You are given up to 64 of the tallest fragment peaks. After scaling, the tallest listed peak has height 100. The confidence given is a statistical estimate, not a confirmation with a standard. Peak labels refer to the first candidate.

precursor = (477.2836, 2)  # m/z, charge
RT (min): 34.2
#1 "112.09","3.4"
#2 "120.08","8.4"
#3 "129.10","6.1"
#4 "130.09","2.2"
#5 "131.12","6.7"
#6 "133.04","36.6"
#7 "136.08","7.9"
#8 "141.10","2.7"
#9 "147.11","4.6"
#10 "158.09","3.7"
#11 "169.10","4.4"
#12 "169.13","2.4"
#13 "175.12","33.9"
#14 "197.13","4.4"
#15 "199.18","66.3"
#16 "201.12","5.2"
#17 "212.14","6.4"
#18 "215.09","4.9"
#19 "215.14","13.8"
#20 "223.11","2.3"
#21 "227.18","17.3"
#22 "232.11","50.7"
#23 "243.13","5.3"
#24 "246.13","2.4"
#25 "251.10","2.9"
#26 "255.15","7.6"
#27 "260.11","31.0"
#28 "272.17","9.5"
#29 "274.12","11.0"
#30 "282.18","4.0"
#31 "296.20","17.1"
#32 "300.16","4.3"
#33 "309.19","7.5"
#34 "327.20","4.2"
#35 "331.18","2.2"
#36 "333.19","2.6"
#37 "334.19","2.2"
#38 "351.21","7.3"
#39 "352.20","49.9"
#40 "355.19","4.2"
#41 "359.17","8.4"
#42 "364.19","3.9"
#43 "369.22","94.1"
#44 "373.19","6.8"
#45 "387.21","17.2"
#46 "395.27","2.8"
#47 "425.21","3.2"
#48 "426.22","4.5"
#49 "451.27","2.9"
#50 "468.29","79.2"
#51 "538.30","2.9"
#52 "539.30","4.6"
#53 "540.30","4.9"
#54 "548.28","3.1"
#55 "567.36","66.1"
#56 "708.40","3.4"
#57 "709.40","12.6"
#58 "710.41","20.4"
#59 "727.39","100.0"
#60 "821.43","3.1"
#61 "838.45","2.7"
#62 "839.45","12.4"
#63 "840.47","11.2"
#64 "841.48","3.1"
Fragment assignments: 112.09 is Imm-R-17; 133.04 is Imm-C(cam); 158.09 is y_1-17; 169.13 is VP-28 internal; 175.12 is y_1; 197.13 is VP internal; 199.18 is a_2; 227.18 is b_2; 232.11 is C[Carbamidomethyl]V-28 internal; 246.13 is LC[Carbamidomethyl]-28 internal; 255.15 is y_2-17; 260.11 is C[Carbamidomethyl]V internal; 272.17 is y_2; 274.12 is LC[Carbamidomethyl] internal; 296.20 is VVP internal; 351.21 is y_3-18; 352.20 is y_3-17; 359.17 is C[Carbamidomethyl]VV internal; 369.22 is y_3; 373.19 is LC[Carbamidomethyl]V internal; 387.21 is b_3; 451.27 is y_4-17; 468.29 is y_4; 567.36 is y_5; 727.39 is y_6; 840.47 is y_7
First choice: LLC[Carbamidomethyl]VVPPR
Probability: 99%
PTMs: carbamidomethylation on C3 | Elemental formula: C43H76N12O10S | Theoretical neutral mass: 952.5528 Da | Backbone bonds with an ion: 7 of 7 | Neutral mass: 952.553 Da | Stretches of unproven order: none

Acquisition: Conditions of this sample: run type: standard. Fragmentation: HCD. The sample consists of synthetic peptides.